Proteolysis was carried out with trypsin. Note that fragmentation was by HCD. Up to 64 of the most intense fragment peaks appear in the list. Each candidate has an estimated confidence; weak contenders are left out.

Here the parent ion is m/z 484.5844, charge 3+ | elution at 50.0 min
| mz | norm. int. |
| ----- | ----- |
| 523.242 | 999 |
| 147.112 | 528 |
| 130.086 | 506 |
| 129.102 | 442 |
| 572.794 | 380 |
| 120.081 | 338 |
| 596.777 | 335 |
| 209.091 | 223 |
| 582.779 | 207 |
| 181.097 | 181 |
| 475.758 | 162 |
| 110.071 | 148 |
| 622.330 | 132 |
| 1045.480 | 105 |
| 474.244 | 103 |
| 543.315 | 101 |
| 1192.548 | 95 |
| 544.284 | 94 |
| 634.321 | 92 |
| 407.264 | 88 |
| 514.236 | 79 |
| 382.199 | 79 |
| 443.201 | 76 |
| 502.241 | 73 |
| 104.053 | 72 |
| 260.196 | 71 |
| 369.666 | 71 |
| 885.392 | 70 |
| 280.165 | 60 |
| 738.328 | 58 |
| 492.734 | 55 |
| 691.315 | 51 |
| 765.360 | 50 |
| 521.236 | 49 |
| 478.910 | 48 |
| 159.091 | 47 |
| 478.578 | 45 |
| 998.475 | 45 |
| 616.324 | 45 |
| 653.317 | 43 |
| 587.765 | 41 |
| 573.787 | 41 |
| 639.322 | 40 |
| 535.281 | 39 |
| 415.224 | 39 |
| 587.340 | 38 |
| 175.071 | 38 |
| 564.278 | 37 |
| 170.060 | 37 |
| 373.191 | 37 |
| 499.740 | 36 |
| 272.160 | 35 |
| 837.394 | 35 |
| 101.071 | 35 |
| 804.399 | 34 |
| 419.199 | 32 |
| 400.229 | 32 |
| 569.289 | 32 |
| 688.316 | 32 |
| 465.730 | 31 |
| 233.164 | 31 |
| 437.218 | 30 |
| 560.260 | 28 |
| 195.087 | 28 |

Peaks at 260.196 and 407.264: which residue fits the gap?
Observed 147.068, residue mass 147.068, matched to phenylalanine (F).

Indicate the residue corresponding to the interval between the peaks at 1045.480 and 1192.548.
The residue matching the gap of 147.068 is phenylalanine (F), residue mass 147.068.

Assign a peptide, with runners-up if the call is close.
1. [Gln->pyro-Glu]-QPVGHSRQGDFIK (99%)

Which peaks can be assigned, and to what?
y(1)	147.112
y(2)	260.196
y(3)	407.264
y(8)++	475.758
y(9)++	544.284
y(10)++	572.794
y(10)+++	382.199
y(11)++	622.330
y(11)+++	415.224
b(2)	209.091
b(5)	502.241
b(7)++	373.191
b(8)++	437.218
b(9)++	465.730
b(10)	1045.480
b(10)++	523.242
b(11)	1192.548
b(11)++	596.777
b(12)++	653.317
y(1)-H2O	129.102
y(1)-NH3	130.086
y(9)-H2O++	535.281
y(10)-NH3++	564.278
b(10)-H2O++	514.236
a(2)	181.097
a(3)	280.165
a(5)	474.244
parent-H2O+++	478.578
parent-NH3+++	478.910
internal GH	195.087
Q immonium	101.071
H immonium	110.071
F immonium	120.081